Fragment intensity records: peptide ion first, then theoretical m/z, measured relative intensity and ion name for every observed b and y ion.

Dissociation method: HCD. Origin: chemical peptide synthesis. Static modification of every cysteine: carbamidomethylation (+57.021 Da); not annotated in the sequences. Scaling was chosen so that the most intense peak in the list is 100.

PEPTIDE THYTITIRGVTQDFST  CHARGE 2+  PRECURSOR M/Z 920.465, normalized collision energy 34
(120.066, 3%) = y1+
(207.098, 4%) = y2+
(239.114, 100%) = b2+
(402.177, 33%) = b3+
(503.225, 6%) = b4+
(616.309, 3%) = b5+
(743.886, 4%) = b13++
(817.420, 2%) = b14++
(830.441, 2%) = b7+
(986.542, 2%) = b8+
(1010.490, 4%) = y9+
(1123.574, 5%) = y10+
(1224.622, 12%) = y11+
(1337.706, 7%) = y12+
(1438.754, 19%) = y13+
(1486.765, 4%) = b13+
(1601.817, 21%) = y14+

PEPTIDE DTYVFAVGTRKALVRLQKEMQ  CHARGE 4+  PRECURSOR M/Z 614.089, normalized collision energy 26
(147.076, 18%) = y1+
(217.082, 20%) = b2+
(278.117, 1%) = y2+
(380.145, 14%) = b3+
(479.214, 7%) = b4+
(553.323, 5%) = y14+++
(586.345, 7%) = y15+++
(608.348, 4%) = y10++
(610.024, 15%) = y16+++
(659.047, 100%) = y17+++
(692.070, 64%) = y18+++
(746.424, 67%) = y19+++
(769.760, 1%) = b20+++
(988.067, 1%) = y17++

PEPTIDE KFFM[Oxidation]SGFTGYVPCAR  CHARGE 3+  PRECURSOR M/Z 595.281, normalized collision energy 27
(175.119, 1%) = y1+
(246.156, 1%) = y2+
(252.123, 22%) = y4++
(276.171, 1%) = b2+
(285.641, 1%) = b4++
(301.658, 4%) = y5++
(357.668, 1%) = b6++
(406.187, 3%) = y3+
(423.239, 1%) = b3+
(431.202, 1%) = b7++
(462.224, 1%) = y8++
(481.726, 2%) = b8++
(503.239, 100%) = y4+
(510.236, 2%) = b9++
(535.758, 1%) = y9++
(570.274, 1%) = b4+
(591.768, 2%) = b10++
(602.308, 14%) = y5+
(641.302, 1%) = b11++
(657.307, 1%) = b5+
(714.328, 4%) = b6+
(765.371, 6%) = y6+
(822.393, 10%) = y7+
(861.396, 6%) = b7+
(923.440, 3%) = y8+
(962.444, 3%) = b8+
(1019.466, 16%) = b9+
(1070.509, 1%) = y9+
(1182.529, 16%) = b10+
(1281.597, 3%) = b11+

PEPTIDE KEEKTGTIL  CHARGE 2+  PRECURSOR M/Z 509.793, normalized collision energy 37
(132.102, 100%) = y1+
(245.186, 62%) = y2+
(258.145, 42%) = b2+
(308.669, 6%) = b5++
(337.179, 7%) = b6++
(387.187, 62%) = b3+
(387.703, 12%) = b7++
(444.245, 7%) = b8++
(504.303, 7%) = y5+
(515.282, 59%) = b4+
(616.330, 22%) = b5+
(632.398, 24%) = y6+
(673.352, 31%) = b6+
(761.440, 28%) = y7+
(774.399, 99%) = b7+
(887.483, 23%) = b8+
(890.483, 32%) = y8+

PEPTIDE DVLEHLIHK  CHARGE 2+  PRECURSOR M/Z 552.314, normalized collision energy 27
(147.113, 44%) = y1+
(215.103, 60%) = b2+
(284.172, 37%) = y2+
(324.203, 5%) = y5++
(328.187, 27%) = b3+
(388.724, 6%) = y6++
(397.256, 14%) = y3+
(445.266, 100%) = y7++
(457.229, 12%) = b4+
(479.261, 21%) = b8++
(494.801, 28%) = y8++
(510.340, 18%) = y4+
(594.288, 14%) = b5+
(647.399, 43%) = y5+
(707.372, 27%) = b6+
(776.441, 43%) = y6+
(820.456, 36%) = b7+
(889.525, 46%) = y7+
(957.515, 24%) = b8+

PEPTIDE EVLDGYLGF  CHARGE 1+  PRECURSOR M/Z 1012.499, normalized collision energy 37
(166.086, 16%) = y1+
(223.108, 14%) = y2+
(229.118, 100%) = b2+
(336.192, 6%) = y3+
(342.202, 10%) = b3+
(457.229, 5%) = b4+
(514.251, 8%) = b5+

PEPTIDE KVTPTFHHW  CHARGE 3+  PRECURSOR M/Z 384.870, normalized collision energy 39
(205.097, 13%) = y1+
(228.171, 5%) = b2+
(240.111, 3%) = y3++
(264.163, 1%) = b5++
(313.645, 2%) = y4++
(329.218, 22%) = b3+
(342.156, 100%) = y2+
(364.169, 1%) = y5++
(412.696, 8%) = y6++
(426.271, 1%) = b4+
(463.219, 1%) = y7++
(479.215, 14%) = y3+
(527.319, 1%) = b5+
(626.283, 5%) = y4+
(674.387, 1%) = b6+
(727.331, 7%) = y5+
(811.446, 1%) = b7+
(824.384, 3%) = y6+
(925.432, 1%) = y7+